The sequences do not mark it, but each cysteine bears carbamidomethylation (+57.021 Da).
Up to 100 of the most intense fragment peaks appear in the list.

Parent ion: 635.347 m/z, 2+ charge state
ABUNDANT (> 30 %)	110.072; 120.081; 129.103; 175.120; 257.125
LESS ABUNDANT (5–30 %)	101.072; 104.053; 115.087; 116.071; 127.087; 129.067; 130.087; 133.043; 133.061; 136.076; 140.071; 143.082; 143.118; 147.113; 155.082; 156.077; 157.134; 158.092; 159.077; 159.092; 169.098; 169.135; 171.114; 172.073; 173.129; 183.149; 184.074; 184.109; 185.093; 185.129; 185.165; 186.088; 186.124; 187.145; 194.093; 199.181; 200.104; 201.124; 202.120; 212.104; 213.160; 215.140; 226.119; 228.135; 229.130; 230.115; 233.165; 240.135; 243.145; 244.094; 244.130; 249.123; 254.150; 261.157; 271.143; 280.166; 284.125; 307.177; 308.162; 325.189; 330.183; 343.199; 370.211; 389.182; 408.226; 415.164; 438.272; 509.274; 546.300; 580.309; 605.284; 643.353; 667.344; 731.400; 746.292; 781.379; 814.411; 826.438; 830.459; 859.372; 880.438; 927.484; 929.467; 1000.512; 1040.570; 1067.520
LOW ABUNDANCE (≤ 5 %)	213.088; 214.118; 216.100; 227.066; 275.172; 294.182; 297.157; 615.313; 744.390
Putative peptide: QTLIFSATFNK
Match confidence: 99%
Modified residues: none; Backbone bonds with an ion: 9 of 10; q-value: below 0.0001; Taxon: Neurospora crassa; Measured neutral mass: 1268.679 Da; Residues whose order the peaks leave open: Q1-T2
Ions assigned: 101.07 (a1+) | 120.08 (F immonium) | 129.10 (y1-H2O+) | 130.09 (y1-NH3+) | 147.11 (y1+) | 202.12 (a2+) | 212.10 (b2-H2O+) | 213.09 (b2-NH3+) | 230.12 (b2+) | 243.15 (y2-H2O+) | 244.13 (y2-NH3+) | 261.16 (y2+) | 325.19 (b3-H2O+) | 343.20 (b3+) | 408.23 (y3+) | 438.27 (b4-H2O+) | 509.27 (y4+) | 580.31 (y5+) | 667.34 (y6+) | 744.39 (b7-NH3+) | 814.41 (y7+) | 1040.57 (y9+)

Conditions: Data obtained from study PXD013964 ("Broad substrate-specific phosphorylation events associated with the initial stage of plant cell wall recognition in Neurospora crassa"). The sample is from Neurospora crassa. Sample conditions: strain: FGSC 2489; genotype: wild type; medium: Vogel's salts, pre-grown on 2% sucrose; treatment: D-xylose; dose: 2 mM; time: 2 minute. The digesting enzyme was trypsin. Instrument = Q Exactive.